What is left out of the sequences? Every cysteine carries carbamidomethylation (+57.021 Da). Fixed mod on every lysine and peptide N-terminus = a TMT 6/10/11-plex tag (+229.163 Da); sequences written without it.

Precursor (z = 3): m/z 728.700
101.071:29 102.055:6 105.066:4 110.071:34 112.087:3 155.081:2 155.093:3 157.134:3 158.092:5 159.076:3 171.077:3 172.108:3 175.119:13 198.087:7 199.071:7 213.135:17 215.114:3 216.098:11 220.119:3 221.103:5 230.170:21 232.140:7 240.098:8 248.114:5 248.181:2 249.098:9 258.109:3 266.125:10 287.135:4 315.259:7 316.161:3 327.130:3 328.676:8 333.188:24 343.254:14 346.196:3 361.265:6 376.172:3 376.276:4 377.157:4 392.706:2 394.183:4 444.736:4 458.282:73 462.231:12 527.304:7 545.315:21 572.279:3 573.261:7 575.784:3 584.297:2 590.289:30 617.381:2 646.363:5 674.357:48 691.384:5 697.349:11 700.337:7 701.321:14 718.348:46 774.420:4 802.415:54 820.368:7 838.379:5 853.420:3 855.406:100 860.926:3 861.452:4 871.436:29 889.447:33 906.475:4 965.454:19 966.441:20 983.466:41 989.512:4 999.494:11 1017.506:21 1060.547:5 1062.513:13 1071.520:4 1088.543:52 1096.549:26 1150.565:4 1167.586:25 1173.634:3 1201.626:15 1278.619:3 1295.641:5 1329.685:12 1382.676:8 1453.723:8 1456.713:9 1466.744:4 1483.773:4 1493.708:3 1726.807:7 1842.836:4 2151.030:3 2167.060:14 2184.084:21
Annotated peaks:
175.119  y1+
232.140  y2+
333.188  y3+
462.231  y4+
590.289  y5+
718.348  y6+
855.406  y7+
983.466  y8+
1096.549  y9+
1167.586  y10+
584.297  y10++
1295.641  y11+
1382.676  y12+
1726.807  y15+
343.254  b1+
458.282  b2+
545.315  b3+
674.357  b4+
802.415  b5+
889.447  b6+
1017.506  b7+
1088.543  b8+
1201.626  b9+
1329.685  b10+
1466.744  b11+
158.092  y1-NH3+
215.114  y2-NH3+
316.161  y3-NH3+
572.279  y5-H2O+
573.261  y5-NH3+
287.135  y5-NH3++
700.337  y6-H2O+
701.321  y6-NH3+
838.379  y7-NH3+
965.454  y8-H2O+
966.441  y8-NH3+
1150.565  y10-NH3+
575.784  y10-NH3++
1278.619  y11-NH3+
1493.708  y13-NH3+
527.304  b3-H2O+
871.436  b6-H2O+
999.494  b7-H2O+
1071.520  b8-NH3+
853.420  b13-NH3++
315.259  a1+
646.363  a4+
774.420  a5+
861.452  a6+
989.512  a7+
1060.547  a8+
1173.634  a9+
2184.084  precursor+
159.076  int(TG)
198.087  int(QS-H2O)
216.098  int(QS)
240.098  int(EQ-H2O)
258.109  int(EQ)
266.125  int(QH)
394.183  int(QHQ)
101.071  immonium Q
102.055  immonium E
110.071  immonium H
112.087  immonium R-NH3
230.170  intact tag
Proposed peptide: LN(deam)SEQSQALQHQQETGR
Confidence: very high, 99%
Molecular formula: C86[13C]4H147N28[15N]O34
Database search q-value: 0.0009
Source protein: Envoplakin (EVPL, Q92817)
Protein's organism: Homo sapiens
Neutral mass: 2183.078 Da

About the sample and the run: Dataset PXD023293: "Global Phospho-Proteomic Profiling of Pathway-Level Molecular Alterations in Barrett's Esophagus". Organism(s): Homo sapiens. The sample: material: esophageal biopsy; multiplexed: Barrett's esophagus, paired adjacent normal and non-Barrett's control biopsies. Proteins were cut into peptides with trypsin. MS/MS acquired on Q Exactive HF-X. Fragment m/z values are singly charged equivalents where a charge could be assigned, and as recorded otherwise.